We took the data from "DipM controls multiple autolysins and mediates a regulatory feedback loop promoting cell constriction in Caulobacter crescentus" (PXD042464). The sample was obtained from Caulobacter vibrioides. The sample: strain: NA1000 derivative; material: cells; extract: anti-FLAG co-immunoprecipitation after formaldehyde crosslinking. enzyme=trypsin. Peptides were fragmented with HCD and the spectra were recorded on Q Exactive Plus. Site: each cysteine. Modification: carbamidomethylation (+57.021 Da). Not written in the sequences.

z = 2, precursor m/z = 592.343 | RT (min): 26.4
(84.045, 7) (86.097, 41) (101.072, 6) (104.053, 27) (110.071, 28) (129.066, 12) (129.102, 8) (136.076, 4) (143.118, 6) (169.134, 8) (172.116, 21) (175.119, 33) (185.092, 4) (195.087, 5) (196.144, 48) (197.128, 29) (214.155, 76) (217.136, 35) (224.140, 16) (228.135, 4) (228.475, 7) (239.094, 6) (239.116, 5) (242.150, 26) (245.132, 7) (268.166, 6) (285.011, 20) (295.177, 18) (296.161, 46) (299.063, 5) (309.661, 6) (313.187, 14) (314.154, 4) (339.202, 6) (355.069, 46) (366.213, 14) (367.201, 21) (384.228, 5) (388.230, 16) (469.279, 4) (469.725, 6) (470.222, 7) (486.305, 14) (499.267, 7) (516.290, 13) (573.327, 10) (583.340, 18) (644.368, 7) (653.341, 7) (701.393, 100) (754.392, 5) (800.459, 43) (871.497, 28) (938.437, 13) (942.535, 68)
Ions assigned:
* 175.12 = y1
* 486.31 = y4
* 573.33 = y5
* 644.37 = y6
* 701.39 = y7
* 800.46 = y8
* 871.50 = y9
* 942.54 = y10
* 242.15 = b2
* 313.19 = b3
* 384.23 = b4
* 469.28 = y4-NH3
* 224.14 = b2-H2O
* 295.18 = b3-H2O
* 296.16 = b3-NH3
* 366.21 = b4-H2O
* 367.20 = b4-NH3
* 101.07 = a1
* 214.16 = a2
* 583.34 = parent-H2O²⁺
* 129.07 = internal-GA
* 185.09 = internal-SP
* 228.14 = internal-AVG
* 84.05 = immonium Q-NH3
* 86.10 = immonium L/I
Rank 1: QIAAVGASPITR, 99%
Theoretical neutral mass: 1182.6721 Da; Matched intensity: 61%; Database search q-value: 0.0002; Source protein: Soluble lytic murein transglycosylase SdpA (sdpA, A0A0H3C7P1); Protein positions: 365-376; Taxon: Caulobacter vibrioides; Measured neutral mass: 1182.671 Da; Residues whose order the peaks leave open: Q1-I2, P9-T11